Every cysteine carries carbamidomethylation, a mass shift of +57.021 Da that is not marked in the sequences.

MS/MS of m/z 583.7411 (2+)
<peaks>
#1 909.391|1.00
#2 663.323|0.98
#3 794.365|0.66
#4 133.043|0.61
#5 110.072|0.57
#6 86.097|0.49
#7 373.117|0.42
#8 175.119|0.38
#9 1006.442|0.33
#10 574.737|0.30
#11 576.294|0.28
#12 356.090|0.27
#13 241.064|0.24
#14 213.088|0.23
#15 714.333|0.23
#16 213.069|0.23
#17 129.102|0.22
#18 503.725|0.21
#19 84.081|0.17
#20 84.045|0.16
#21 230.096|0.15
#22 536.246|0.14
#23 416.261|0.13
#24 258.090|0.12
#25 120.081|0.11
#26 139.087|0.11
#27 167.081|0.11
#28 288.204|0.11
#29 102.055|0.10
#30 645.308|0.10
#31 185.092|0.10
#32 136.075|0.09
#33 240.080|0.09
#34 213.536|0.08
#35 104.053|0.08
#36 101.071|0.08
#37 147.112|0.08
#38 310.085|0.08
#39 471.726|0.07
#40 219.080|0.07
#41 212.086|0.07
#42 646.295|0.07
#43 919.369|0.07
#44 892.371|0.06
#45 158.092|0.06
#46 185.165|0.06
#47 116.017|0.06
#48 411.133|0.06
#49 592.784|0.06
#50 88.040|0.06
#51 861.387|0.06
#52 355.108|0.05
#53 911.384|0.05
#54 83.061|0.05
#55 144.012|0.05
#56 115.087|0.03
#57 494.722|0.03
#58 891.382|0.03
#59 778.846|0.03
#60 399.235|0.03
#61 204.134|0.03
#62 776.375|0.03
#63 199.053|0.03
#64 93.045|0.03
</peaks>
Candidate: CPDMSCQLR [very high]
Modified residues: only the fixed ones; Formula: C44H75N15O16S3; Calculated mass: 1165.4678 Da; Error: -0.2 ppm; Explained intensity: 67%; Bonds covered: 8 of 8; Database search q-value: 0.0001; Protein match: Ig-like domain-containing protein (DPMN_123810, A0A9D4GV61); Protein positions: 477-485; Order not fixed by the main ion series: none
Peaks accounted for:
<peaks>
#1 909.391|1.00 [y7]
#2 663.323|0.98 [y5]
#3 794.365|0.66 [y6]
#4 133.043|0.61 [a1]
#5 110.072|0.57 [?]
#6 86.097|0.49 [imm L/I]
#7 373.117|0.42 [b3]
#8 175.119|0.38 [y1]
#9 1006.442|0.33 [y8]
#10 574.737|0.30 [precursor-H2O++]
#11 576.294|0.28 [y4]
#12 356.090|0.27 [?]
#13 241.064|0.24 [?]
#14 213.088|0.23 [int. PD]
#15 714.333|0.23 [?]
#16 213.069|0.23 [?]
#17 129.102|0.22 [?]
#18 503.725|0.21 [y8++]
#19 84.081|0.17 [?]
#20 84.045|0.16 [imm Q-NH3]
#21 230.096|0.15 [a2]
#22 536.246|0.14 [?]
#23 416.261|0.13 [y3]
#24 258.090|0.12 [b2]
#25 120.081|0.11 [?]
#26 139.087|0.11 [?]
#27 167.081|0.11 [?]
#28 288.204|0.11 [y2]
#29 102.055|0.10 [?]
#30 645.308|0.10 [y5-H2O]
#31 185.092|0.10 [int. PD-CO]
#32 136.075|0.09 [?]
#33 240.080|0.09 [b2-H2O]
#34 213.536|0.08 [?]
#35 104.053|0.08 [imm M]
#36 101.071|0.08 [imm Q]
#37 147.112|0.08 [?]
#38 310.085|0.08 [?]
#39 471.726|0.07 [?]
#40 219.080|0.07 [int. MS]
#41 212.086|0.07 [?]
#42 646.295|0.07 [y5-NH3]
#43 919.369|0.07 [?]
#44 892.371|0.06 [y7-NH3]
#45 158.092|0.06 [y1-NH3]
#46 185.165|0.06 [?]
#47 116.017|0.06 [?]
#48 411.133|0.06 [?]
#49 592.784|0.06 [?]
#50 88.040|0.06 [imm D]
#51 861.387|0.06 [?]
#52 355.108|0.05 [b3-H2O]
#53 911.384|0.05 [?]
#54 83.061|0.05 [?]
#55 144.012|0.05 [?]
#56 115.087|0.03 [?]
#57 494.722|0.03 [y8-H2O++]
#58 891.382|0.03 [y7-H2O]
#59 778.846|0.03 [?]
#60 399.235|0.03 [y3-NH3]
#61 204.134|0.03 [?]
#62 776.375|0.03 [?]
#63 199.053|0.03 [?]
#64 93.045|0.03 [?]
</peaks>

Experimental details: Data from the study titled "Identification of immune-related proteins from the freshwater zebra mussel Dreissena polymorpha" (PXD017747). The sample analysed here came from Dreissena polymorpha. Digest: trypsin. Recorded on Q Exactive HF.